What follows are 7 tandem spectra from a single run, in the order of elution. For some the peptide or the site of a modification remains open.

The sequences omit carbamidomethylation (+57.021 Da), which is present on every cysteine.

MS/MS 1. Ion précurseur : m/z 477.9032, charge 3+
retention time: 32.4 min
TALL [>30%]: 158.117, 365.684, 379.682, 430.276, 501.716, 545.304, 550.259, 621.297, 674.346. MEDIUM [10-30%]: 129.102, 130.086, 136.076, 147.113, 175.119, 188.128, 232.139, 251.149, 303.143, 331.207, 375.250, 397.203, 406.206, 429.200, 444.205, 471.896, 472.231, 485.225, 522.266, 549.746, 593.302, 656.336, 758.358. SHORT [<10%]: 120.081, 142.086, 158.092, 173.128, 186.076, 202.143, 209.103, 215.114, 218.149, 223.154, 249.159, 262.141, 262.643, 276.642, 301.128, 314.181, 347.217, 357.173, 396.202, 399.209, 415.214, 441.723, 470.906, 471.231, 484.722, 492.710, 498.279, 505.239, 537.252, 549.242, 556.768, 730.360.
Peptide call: YRTEAHQ(+0.98)DVVGR - near certain
Chemical formula: C60H94N20O21 | Calculated monoisotopic mass: 1430.6902 Da | Source protein: RNA cytidine acetyltransferase (NAT10, Q9H0A0) | Protein's organism: Homo sapiens | Order not fixed by the main ion series: Y1-R2, T3-E4
Fragment annotation: 175.12 [y1] | 232.14 [y2] | 331.21 [y3] | 430.28 [y4] | 545.30 [y5] | 674.35 [y6] | 406.21 [y7++] | 441.72 [y8++] | 556.77 [y10++] | 550.26 [b4] | 621.30 [b5] | 758.36 [b6] | 379.68 [b6++] | 444.21 [b7++] | 501.72 [b8++] | 158.09 [y1-NH3] | 215.11 [y2-NH3] | 314.18 [y3-NH3] | 656.34 [y6-H2O] | 397.20 [y7-H2O++] | 303.14 [b2-NH3] | 492.71 [b8-H2O++] | 522.27 [a4] | 593.30 [a5] | 730.36 [a6] | 471.90 [precursor-H2O+++] | 472.23 [precursor-NH3+++] | 209.10 [int(AH)] | 136.08 [imm. Y]

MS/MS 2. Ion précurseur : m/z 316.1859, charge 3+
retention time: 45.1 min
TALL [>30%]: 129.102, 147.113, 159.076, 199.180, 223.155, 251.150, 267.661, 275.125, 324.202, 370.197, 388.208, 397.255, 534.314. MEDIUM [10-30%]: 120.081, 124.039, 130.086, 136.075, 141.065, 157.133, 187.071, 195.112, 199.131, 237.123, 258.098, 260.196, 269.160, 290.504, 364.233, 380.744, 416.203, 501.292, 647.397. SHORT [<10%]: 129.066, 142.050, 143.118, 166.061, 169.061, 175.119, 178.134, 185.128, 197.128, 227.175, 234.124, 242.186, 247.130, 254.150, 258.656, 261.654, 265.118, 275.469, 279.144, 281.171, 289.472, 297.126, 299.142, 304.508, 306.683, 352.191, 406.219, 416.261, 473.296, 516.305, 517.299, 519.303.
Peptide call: DALLHHIK - near certain
Chemical formula: C43H71N13O11 | Calculated monoisotopic mass: 945.5396 Da | Source protein: Bridge-like lipid transfer protein family member 3B (BLTP3B, A0JNW5) | Protein's organism: Homo sapiens | Order not fixed by the main ion series: none
Fragment annotation: 147.11 [y1] | 260.20 [y2] | 397.26 [y3] | 199.13 [y3++] | 534.31 [y4] | 267.66 [y4++] | 647.40 [y5] | 324.20 [y5++] | 380.74 [y6++] | 416.26 [y7++] | 187.07 [b2] | 129.10 [y1-H2O] | 130.09 [y1-NH3] | 242.19 [y2-H2O] | 516.31 [y4-H2O] | 169.06 [b2-H2O] | 159.08 [a2] | 157.13 [int(AL-CO)] | 185.13 [int(AL)] | 199.18 [int(LL-CO)] | 223.16 [int(LH-CO)] | 227.18 [int(LL)] | 247.13 [int(HH-CO)] | 251.15 [int(LH)] | 275.13 [int(HH)] | 364.23 [int(LLH)] | 388.21 [int(LHH)] | 501.29 [int(LLHH)]

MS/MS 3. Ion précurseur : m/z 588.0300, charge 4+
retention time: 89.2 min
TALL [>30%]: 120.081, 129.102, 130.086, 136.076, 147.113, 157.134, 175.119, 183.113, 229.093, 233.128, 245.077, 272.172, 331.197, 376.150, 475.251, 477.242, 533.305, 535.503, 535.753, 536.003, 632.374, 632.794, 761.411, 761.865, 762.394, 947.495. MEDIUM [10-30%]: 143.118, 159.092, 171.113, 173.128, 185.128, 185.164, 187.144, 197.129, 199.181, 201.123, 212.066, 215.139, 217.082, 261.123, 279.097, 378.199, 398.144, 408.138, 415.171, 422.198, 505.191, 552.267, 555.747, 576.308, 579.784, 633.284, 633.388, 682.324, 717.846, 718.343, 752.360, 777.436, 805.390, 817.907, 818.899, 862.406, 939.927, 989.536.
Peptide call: (-17.03)-QVPYDEISAVHQHSYHPSGSK - very likely
Chemical formula: C104H149N29O34 | Calculated monoisotopic mass: 2348.0822 Da | Source protein: Transcriptional repressor NF-X1 (NFX1, Q12986) | Protein's organism: Homo sapiens | Order not fixed by the main ion series: Q1-V2, P3-E6, I7-S8, H11-H13, S14-H16, S18-S20
Fragment annotation: 147.11 [y1] | 378.20 [y4] | 475.25 [y5] | 862.41 [y8] | 632.79 [y11++] | 422.20 [y11+++] | 682.32 [y12++] | 717.85 [y13++] | 817.91 [y15++] | 535.50 [y19++++] | 129.10 [y1-H2O] | 130.09 [y1-NH3] | 555.75 [y10-NH3++] | 752.36 [y14-H2O++] | 183.11 [a2] | 376.15 [int(PYD)] | 408.14 [int(YDE)] | 505.19 [int(PYDE)] | 136.08 [imm. Y] | 535.75 [y19++++ isotope] | 536.00 [y19++++ 2nd isotope] | 718.34 [y13++ isotope]

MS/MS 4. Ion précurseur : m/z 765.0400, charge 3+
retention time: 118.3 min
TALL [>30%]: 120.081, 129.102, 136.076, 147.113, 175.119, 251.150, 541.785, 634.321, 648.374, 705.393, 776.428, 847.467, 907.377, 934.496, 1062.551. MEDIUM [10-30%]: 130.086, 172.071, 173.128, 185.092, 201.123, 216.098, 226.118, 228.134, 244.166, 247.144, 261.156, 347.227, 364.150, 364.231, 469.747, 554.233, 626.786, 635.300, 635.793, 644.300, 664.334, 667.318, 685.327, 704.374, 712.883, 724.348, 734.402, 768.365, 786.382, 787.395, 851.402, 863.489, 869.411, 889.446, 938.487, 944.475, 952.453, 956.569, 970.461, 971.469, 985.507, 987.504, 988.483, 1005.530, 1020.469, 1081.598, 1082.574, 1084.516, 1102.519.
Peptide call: ETGFHLTTTNQGASAAGPGFSLK picked at isotope +1 - likely / ETGFHLTTTNQ(+0.98)GASAAGPGFSLK - long shot
Fragment annotation (best match): 147.11 [y1] | 347.23 [y3] | 648.37 [y6] | 705.39 [y7] | 776.43 [y8] | 847.47 [y9] | 934.50 [y10] | 1005.53 [y11] | 1062.55 [y12] | 685.33 [b6] | 786.38 [b7] | 988.48 [b9] | 1102.52 [b10] | 644.30 [b12++] | 129.10 [y1-H2O] | 130.09 [y1-NH3] | 554.23 [b5-H2O] | 667.32 [b6-H2O] | 768.37 [b7-H2O] | 869.41 [b8-H2O] | 970.46 [b9-H2O] | 1084.52 [b10-H2O] | 635.30 [b12-H2O++] | 635.79 [b12-NH3++] | 173.13 [int(SL-CO)] | 201.12 [int(SL)] | 216.10 [int(TN)] | 226.12 [int(AGP)] | 251.15 [int(HL)] | 120.08 [imm. F] | 971.47 [b9-H2O isotope]

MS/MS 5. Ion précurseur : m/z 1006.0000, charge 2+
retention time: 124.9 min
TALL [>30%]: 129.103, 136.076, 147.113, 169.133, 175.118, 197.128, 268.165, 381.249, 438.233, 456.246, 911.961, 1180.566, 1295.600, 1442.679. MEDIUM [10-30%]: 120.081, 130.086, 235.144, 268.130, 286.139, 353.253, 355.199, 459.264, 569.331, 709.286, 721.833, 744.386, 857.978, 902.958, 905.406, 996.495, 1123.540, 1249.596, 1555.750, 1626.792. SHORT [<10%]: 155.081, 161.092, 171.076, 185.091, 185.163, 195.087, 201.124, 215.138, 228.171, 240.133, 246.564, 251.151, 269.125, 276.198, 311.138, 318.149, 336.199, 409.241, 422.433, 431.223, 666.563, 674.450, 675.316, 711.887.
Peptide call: TSPVAIFN(+0.98)GHQNSTFYVK - near certain
Chemical formula: C92H135N23O28 | Calculated monoisotopic mass: 2009.9847 Da | Source protein: Denticleless protein homolog (DTL, Q9NZJ0) | Protein's organism: Homo sapiens | Order not fixed by the main ion series: T1-S2, H10-N12, S13-F15, Y16-V17
Fragment annotation: 147.11 [y1] | 409.24 [y3] | 744.39 [y6] | 1123.54 [y9] | 1180.57 [y10] | 1295.60 [y11] | 1442.68 [y12] | 721.83 [y12++] | 1555.75 [y13] | 1626.79 [y14] | 911.96 [y16++] | 286.14 [b3] | 456.25 [b5] | 569.33 [b6] | 129.10 [y1-H2O] | 130.09 [y1-NH3] | 228.17 [y2-H2O] | 902.96 [y16-H2O++] | 171.08 [b2-H2O] | 268.13 [b3-H2O] | 438.23 [b5-H2O] | 1249.60 [b12-H2O] | 161.09 [a2] | 169.13 [int(PV-CO)] | 185.09 [int(SP)] | 195.09 [int(GH)] | 197.13 [int(PV)] | 268.17 [int(PVA)] | 311.14 [int(FY)] | 355.20 [int(SPVA)] | 381.25 [int(PVAI)] | 120.08 [imm. F] | 136.08 [imm. Y]

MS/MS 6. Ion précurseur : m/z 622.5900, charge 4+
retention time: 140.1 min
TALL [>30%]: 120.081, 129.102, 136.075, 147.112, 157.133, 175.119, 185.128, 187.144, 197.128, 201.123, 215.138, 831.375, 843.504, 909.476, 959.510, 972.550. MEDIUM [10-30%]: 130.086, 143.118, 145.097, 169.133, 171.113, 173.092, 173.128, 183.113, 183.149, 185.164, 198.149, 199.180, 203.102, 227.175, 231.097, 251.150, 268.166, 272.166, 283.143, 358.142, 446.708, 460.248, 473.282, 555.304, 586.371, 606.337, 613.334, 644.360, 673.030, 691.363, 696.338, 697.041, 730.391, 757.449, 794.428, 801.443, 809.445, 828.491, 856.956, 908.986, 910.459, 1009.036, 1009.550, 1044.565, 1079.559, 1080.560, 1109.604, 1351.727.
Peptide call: ALLTAVTSQHIEIHEGTVLQAVR picked at isotope +1 - very likely
Chemical formula: C109H184N32O34 | Calculated monoisotopic mass: 2485.3653 Da | Source protein: Brefeldin A-inhibited guanine nucleotide-exchange protein 1 (ARFGEF1, Q9Y6D6) | Protein's organism: Homo sapiens | Order not fixed by the main ion series: A1-L2, H10-I11, E12-I13, G16-V18, Q20-V22
Fragment annotation: 175.12 [y1] | 473.28 [y4] | 586.37 [y5] | 843.50 [y8] | 972.55 [y9] | 1109.60 [y10] | 555.30 [y10++] | 1351.73 [y12] | 801.44 [y14++] | 908.99 [y16++] | 606.34 [y16+++] | 959.51 [y17++] | 1009.04 [y18++] | 673.03 [y18+++] | 1044.57 [y19++] | 730.39 [y20+++] | 185.13 [b2] | 757.45 [b8] | 856.96 [y15-NH3++] | 157.13 [a2]

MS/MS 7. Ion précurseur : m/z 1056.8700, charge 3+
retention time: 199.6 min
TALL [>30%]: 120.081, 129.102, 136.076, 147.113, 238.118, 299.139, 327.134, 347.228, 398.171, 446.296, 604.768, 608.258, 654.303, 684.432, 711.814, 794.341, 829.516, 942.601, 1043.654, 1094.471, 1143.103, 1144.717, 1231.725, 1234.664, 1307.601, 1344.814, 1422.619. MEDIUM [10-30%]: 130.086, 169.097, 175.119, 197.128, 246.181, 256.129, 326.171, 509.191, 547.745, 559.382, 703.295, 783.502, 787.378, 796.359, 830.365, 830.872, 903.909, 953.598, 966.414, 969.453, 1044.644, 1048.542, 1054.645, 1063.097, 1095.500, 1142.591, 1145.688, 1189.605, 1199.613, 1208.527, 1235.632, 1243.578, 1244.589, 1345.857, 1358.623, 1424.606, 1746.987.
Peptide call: M(+15.99)SHHVWTAQNVDPASFLSTTLGNVLVTVK - near certain
Chemical formula: C141H222N38O43S | Calculated monoisotopic mass: 3167.6074 Da | Source protein: Exocyst complex component 1 (EXOC1, Q9NV70) | Protein's organism: Homo sapiens | Order not fixed by the main ion series: M1-H4, T7-A8, P13-F16, S18-T19, G22-V24
Fragment annotation: 147.11 [y1] | 246.18 [y2] | 347.23 [y3] | 446.30 [y4] | 559.38 [y5] | 829.52 [y8] | 942.60 [y9] | 1043.65 [y10] | 1231.73 [y12] | 1344.81 [y13] | 1746.99 [y17] | 509.19 [b4] | 608.26 [b5] | 794.34 [b6] | 966.41 [b8] | 1094.47 [b9] | 547.75 [b9++] | 1208.53 [b10] | 604.77 [b10++] | 1307.60 [b11] | 654.30 [b11++] | 1422.62 [b12] | 711.81 [b12++] | 969.45 [b17++] | 129.10 [y1-H2O] | 130.09 [y1-NH3] | 1358.62 [b12-CH4SO] | 703.30 [b12-NH3++] | 830.37 [b15-H2O++] | 830.87 [b15-NH3++] | 903.91 [b16-H2O++] | 169.10 [int(PA)] | 238.12 [int(PAS-H2O)] | 256.13 [int(PAS)] | 120.08 [imm. F]

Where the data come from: Taxonomy: Homo sapiens. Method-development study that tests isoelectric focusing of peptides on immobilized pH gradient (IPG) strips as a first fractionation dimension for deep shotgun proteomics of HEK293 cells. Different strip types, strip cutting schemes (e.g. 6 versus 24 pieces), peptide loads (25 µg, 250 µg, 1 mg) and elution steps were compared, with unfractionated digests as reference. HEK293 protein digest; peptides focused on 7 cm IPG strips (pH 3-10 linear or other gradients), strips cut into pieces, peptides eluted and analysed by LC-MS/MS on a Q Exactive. Sample conditions: run type: fraction series; strain: HEK293; material: cells; dose: 250 µg peptide; fraction: 06. Enzyme used for proteolysis: trypsin. The data were collected using HCD fragmentation.